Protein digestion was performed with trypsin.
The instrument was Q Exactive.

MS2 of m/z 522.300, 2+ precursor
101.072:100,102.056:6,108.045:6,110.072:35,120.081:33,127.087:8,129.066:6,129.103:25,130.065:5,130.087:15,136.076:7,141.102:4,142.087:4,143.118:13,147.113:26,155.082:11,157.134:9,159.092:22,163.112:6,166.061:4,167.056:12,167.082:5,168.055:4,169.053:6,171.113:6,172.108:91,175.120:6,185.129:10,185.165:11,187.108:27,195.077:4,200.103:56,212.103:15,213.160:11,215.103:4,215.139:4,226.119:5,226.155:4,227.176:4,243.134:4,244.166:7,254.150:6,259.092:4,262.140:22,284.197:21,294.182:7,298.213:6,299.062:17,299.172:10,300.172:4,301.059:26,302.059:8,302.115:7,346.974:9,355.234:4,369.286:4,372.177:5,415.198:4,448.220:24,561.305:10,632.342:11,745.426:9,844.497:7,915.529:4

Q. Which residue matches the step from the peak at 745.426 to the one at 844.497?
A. Gap 99.071: valine (V), residue mass 99.068.

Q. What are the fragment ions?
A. [(147.11, "y1"), (262.14, "y2"), (448.22, "y3"), (561.31, "y4"), (632.34, "y5"), (745.43, "y6"), (844.50, "y7"), (915.53, "y8"), (129.07, "b1"), (200.10, "b2"), (299.17, "b3"), (129.10, "y1-18"), (130.09, "y1-17"), (101.07, "a1"), (172.11, "a2"), (143.12, "int(AV-28)"), (157.13, "int(LA-28)"), (171.11, "int(AV)"), (185.13, "int(LA)"), (185.17, "int(VL-28)"), (213.16, "int(VL)"), (284.20, "int(AVL)"), (298.21, "int(LAL)"), (300.17, "int(LW)"), (302.12, "int(WD)"), (355.23, "int(AVLA)"), (415.20, "int(LWD)"), (159.09, "Imm-W")]

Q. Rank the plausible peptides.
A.
- (cam)-AAVLALWDK (good)